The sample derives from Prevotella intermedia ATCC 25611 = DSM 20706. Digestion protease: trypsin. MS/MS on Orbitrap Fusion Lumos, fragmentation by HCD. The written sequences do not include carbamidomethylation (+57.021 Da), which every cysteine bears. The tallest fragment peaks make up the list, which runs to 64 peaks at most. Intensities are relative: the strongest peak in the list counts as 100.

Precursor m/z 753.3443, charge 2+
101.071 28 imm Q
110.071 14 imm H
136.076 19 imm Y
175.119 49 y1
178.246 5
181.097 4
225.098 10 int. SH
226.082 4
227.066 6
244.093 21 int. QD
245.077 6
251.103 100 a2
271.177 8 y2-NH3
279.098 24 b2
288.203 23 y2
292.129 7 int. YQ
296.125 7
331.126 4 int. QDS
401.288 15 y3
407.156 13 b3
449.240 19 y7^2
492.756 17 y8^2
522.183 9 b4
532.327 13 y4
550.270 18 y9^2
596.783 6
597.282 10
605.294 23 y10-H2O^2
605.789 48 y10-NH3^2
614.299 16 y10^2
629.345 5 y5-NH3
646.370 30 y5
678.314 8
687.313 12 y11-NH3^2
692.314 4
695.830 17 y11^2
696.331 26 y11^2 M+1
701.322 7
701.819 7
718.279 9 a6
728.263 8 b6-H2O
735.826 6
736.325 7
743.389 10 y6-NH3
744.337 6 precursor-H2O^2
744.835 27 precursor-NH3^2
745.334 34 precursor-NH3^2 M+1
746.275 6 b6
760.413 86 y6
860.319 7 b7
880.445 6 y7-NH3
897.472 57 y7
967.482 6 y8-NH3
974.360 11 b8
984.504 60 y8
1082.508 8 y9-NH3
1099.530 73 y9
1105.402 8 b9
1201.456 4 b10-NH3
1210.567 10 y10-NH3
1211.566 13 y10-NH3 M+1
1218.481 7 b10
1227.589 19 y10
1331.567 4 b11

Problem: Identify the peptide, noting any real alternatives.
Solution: {"DYQDSHNNMIIR": 0.99}

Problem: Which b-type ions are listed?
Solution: b2, b3, b4, b6, b7, b8, b9, b10 and b11.